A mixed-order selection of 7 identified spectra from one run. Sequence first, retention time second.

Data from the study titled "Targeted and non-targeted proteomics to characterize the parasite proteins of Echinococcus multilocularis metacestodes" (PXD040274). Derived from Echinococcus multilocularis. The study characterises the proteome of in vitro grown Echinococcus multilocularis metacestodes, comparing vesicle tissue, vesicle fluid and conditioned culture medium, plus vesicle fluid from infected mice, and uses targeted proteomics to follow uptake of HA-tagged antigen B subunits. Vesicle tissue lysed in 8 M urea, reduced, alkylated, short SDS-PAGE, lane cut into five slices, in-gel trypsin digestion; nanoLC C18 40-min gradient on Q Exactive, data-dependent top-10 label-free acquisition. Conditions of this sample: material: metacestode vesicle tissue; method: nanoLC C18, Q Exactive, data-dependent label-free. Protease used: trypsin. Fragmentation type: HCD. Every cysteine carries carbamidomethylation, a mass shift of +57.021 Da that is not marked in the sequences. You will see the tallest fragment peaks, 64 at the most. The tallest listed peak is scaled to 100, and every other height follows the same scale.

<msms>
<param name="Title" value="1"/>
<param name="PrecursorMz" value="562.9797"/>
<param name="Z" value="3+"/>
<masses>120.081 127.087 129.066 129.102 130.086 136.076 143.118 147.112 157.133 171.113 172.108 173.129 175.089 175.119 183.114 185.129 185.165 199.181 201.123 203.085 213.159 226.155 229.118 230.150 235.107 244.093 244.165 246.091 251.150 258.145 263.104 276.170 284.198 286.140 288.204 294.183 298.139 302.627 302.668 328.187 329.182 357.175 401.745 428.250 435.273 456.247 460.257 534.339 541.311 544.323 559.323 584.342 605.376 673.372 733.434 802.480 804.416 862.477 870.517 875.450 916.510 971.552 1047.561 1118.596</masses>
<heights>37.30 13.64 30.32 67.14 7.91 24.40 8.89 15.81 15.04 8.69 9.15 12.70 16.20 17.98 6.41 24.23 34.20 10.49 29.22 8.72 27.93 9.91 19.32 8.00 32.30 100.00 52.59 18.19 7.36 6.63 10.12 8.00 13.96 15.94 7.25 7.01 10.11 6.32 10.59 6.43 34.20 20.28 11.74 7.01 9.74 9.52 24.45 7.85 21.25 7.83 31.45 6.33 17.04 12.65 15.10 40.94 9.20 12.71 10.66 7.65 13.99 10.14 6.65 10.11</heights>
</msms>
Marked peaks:
y1	147.11
y2	244.17
y7	802.48
y7²⁺	401.75
y8	916.51
y9	1047.56
y10	1118.60
b2	129.07
b3	244.09
b4	357.18
b5	456.25
y1-H2O	129.10
y1-NH3	130.09
y2-H2O	226.16
a4	329.18
a5	428.25
internal-VLA	284.20
internal-GDL	286.14
internal-DLV	328.19
internal-PSFK	460.26
internal-PSFKV	559.32
imm. F	120.08
Ranking: {"AGDLVLAMNPSFKVPK": "99%"}
Elution time: 35.7 minutes

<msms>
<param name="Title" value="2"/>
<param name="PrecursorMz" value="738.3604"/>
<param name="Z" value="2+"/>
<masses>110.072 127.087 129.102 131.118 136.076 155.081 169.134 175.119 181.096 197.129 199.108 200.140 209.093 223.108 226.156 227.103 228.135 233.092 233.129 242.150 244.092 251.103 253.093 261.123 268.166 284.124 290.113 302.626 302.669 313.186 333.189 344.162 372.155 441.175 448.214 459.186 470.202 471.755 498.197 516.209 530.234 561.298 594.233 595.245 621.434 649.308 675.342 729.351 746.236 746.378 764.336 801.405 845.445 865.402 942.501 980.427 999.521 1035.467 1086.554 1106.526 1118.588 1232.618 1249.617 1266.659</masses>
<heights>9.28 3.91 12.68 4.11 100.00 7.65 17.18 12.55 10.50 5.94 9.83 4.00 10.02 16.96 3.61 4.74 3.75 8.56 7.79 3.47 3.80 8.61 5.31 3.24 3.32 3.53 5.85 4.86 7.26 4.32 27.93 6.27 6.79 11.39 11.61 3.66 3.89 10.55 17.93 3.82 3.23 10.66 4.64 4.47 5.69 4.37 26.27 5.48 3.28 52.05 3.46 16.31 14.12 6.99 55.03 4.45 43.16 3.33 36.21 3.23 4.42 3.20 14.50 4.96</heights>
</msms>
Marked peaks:
y1	175.12
y3	333.19
y4	448.21
y5	561.30
y6	675.34
y7	746.38
y8	845.45
y9	942.50
y9²⁺	471.76
y10	999.52
y11	1086.55
y12	1249.62
b2	227.10
b2-H2O	209.09
b3-H2O	372.16
b4-H2O	459.19
b5-H2O	516.21
a2	199.11
p-H2O²⁺	729.35
internal-GP-CO	127.09
internal-GP	155.08
internal-PV-CO	169.13
internal-PV	197.13
internal-NL-CO	200.14
internal-YS-CO	223.11
internal-NL	228.14
internal-YS-H2O	233.09
internal-PY-CO	233.13
internal-YS	251.10
internal-PY	261.12
internal-PVA	268.17
imm. Y	136.08
Ranking: {"EPYSGPVANLDSAR": "99%"}
Elution time: 26.5 minutes

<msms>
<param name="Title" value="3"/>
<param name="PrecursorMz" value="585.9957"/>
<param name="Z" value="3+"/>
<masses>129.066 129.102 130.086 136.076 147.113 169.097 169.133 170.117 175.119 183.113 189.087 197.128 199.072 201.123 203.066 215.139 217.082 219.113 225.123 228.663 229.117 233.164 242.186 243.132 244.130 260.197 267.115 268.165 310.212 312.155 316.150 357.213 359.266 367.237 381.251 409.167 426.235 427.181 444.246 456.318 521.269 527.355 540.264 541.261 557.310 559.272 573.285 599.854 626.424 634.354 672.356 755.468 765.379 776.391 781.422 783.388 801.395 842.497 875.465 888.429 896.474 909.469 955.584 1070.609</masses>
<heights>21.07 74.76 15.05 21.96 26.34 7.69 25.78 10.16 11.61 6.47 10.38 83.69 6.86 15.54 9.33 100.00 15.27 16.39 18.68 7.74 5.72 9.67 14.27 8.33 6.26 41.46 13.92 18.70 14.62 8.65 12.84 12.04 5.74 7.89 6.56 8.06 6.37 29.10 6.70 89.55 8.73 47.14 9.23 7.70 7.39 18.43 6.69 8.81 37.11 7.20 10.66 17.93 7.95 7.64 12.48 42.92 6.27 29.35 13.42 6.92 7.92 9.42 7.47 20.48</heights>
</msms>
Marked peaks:
y1	147.11
y2	260.20
y3	359.27
y4	456.32
y4²⁺	228.66
y5	527.36
y6	626.42
y7	755.47
y8	842.50
y9	955.58
y10	1070.61
y11²⁺	599.85
b2	243.13
b7	801.40
y1-H2O	129.10
y1-NH3	130.09
y2-H2O	242.19
b2-H2O	225.12
b3-H2O	312.16
b4-H2O	427.18
b5-H2O	540.26
b7-H2O	783.39
b8-H2O	896.47
a2	215.14
internal-AP	169.10
internal-PV-CO	169.13
internal-IS-H2O	183.11
internal-SE-CO	189.09
internal-PV	197.13
internal-SE-H2O	199.07
internal-IS	201.12
internal-SD	203.07
internal-SE	217.08
internal-DL	229.12
internal-KD	244.13
internal-VAP	268.17
internal-PVI	310.21
internal-ISD	316.15
internal-DLK	357.21
internal-VAPV	367.24
internal-APVI	381.25
internal-SDLK	444.25
Ranking: {"EISDLKDISEVAPVIK": "99%"}
Elution time: 35.6 minutes

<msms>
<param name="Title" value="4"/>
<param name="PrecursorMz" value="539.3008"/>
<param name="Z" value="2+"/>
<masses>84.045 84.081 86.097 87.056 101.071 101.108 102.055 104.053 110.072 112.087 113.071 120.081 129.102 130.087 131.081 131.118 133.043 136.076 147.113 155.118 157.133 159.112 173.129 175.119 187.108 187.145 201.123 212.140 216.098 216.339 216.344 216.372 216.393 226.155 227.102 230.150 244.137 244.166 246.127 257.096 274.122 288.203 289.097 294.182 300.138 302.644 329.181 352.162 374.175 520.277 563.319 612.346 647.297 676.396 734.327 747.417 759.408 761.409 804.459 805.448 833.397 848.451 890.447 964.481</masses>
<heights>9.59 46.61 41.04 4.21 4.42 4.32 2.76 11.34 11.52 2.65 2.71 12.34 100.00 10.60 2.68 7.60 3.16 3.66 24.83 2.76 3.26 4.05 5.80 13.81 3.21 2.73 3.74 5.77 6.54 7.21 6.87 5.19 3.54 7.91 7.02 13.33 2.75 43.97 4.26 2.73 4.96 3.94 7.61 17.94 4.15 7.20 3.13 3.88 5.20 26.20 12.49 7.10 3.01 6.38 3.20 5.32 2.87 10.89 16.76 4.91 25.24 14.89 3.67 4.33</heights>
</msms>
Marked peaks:
y1	147.11
y2	294.18
y4	520.28
y7	848.45
b2	230.15
y1-H2O	129.10
y1-NH3	130.09
b2-H2O	212.14
internal-TNL	329.18
internal-PEF	374.18
imm. E-H2O	84.05
imm. K-NH3	84.08
imm. L/I	86.10
imm. N	87.06
imm. K	101.11
imm. E	102.06
imm. F	120.08
Ranking: {"TKTNLPEFK": "99%"}
Elution time: 20.7 minutes

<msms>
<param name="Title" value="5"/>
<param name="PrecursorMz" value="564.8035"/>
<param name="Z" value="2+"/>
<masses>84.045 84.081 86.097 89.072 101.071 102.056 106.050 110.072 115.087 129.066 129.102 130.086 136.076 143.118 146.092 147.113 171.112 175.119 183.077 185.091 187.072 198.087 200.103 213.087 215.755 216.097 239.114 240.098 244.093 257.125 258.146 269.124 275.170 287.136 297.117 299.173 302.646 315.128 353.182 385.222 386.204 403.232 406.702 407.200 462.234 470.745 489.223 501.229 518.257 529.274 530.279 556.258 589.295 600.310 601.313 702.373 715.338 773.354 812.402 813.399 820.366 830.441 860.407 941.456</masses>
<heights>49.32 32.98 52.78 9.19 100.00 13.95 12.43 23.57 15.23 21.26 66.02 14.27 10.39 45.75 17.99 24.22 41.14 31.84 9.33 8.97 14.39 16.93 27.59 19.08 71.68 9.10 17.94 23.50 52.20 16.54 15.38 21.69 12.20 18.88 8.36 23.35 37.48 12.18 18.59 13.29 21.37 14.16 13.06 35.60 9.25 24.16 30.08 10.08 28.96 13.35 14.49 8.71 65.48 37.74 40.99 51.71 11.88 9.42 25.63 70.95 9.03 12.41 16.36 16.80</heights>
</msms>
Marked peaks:
y1	147.11
y2	275.17
y3	403.23
y4	518.26
y5	589.30
y6	702.37
y7	830.44
b2	171.11
b3	299.17
y1-H2O	129.10
y1-NH3	130.09
y2-NH3	258.15
y3-H2O	385.22
y3-NH3	386.20
y4-NH3	501.23
y7-NH3	813.40
y8-NH3	941.46
y8-H2O²⁺	470.75
a2	143.12
imm. Q-NH3	84.05
imm. K-NH3	84.08
imm. L/I	86.10
imm. Q	101.07
Ranking: {"VAQQLADQQK": "99%"}
Further peaks fit a co-eluting peptide: ADGAPDAPQER [z=2] - y1 175.12, b2 187.07, b3 244.09, b4 315.13, y4 529.27, y5 600.31, y6 715.34
Elution time: 14.8 minutes

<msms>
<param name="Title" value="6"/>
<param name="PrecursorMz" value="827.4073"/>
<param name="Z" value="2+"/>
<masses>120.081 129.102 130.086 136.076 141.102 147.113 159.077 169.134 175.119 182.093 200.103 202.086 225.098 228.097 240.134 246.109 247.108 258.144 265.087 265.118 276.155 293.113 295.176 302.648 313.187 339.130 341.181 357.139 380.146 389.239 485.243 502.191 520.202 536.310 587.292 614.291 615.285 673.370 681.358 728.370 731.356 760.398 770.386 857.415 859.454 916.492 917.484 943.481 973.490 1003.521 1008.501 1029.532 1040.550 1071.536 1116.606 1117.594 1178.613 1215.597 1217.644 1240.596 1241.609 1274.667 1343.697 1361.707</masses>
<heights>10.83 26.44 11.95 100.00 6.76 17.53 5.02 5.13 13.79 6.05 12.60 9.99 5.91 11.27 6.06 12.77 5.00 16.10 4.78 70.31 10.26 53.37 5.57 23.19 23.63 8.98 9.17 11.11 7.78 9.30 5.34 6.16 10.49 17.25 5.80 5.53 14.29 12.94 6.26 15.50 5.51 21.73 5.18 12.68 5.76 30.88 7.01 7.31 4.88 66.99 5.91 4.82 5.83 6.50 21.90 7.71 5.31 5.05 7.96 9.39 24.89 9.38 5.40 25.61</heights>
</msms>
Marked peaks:
y1	147.11
y2	276.16
y3	389.24
y4	536.31
y5	673.37
y6	760.40
y8	916.49
y9	1003.52
y10	1116.61
y11	1217.64
y12	1274.67
y13	1361.71
y13²⁺	681.36
b2	293.11
b3	380.15
y1-H2O	129.10
y1-NH3	130.09
y2-H2O	258.14
y13-H2O	1343.70
b5-H2O	520.20
a2	265.12
internal-GT	159.08
internal-SH	225.10
internal-SGT-H2O	228.10
internal-SGT	246.11
imm. F	120.08
imm. Y	136.08
Ranking: {"YESGTISGVSHFLEK": "99%"}
Elution time: 31.3 minutes

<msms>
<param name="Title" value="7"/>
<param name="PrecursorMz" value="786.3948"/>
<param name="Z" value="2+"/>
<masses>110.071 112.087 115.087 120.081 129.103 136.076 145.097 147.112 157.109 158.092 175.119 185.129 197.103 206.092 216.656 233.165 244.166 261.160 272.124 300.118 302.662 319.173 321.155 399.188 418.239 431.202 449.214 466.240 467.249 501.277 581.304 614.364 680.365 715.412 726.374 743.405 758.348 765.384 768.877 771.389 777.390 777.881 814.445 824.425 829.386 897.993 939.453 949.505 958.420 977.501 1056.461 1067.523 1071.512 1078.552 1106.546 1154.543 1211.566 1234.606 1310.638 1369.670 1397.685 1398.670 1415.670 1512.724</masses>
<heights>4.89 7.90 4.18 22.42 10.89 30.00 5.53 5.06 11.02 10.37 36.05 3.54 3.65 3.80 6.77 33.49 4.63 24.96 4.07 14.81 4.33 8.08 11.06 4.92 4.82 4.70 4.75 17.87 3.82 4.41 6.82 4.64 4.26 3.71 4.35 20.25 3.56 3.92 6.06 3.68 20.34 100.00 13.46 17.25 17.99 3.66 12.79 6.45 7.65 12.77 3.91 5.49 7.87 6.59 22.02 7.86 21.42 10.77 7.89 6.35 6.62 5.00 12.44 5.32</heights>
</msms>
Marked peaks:
y1	175.12
y3	466.24
y5	758.35
y6	829.39
y7	958.42
y8	1071.51
y12	1415.67
b5	501.28
b6	614.36
b7	743.41
b8	814.45
b9	977.50
b10	1106.55
b11	1234.61
b12	1397.69
y1-H2O	157.11
y1-NH3	158.09
y2-NH3	321.16
y3-NH3	449.21
y12-NH3	1398.67
b2-NH3	197.10
b7-NH3	726.37
a7	715.41
a9	949.51
a10	1078.55
a12	1369.67
p-H2O²⁺	777.39
p-NH3²⁺	777.88
imm. R-NH3	112.09
imm. Y	136.08
Ranking: {"RGSSILEAYEQYR": "99%"}
Elution time: 30.3 minutes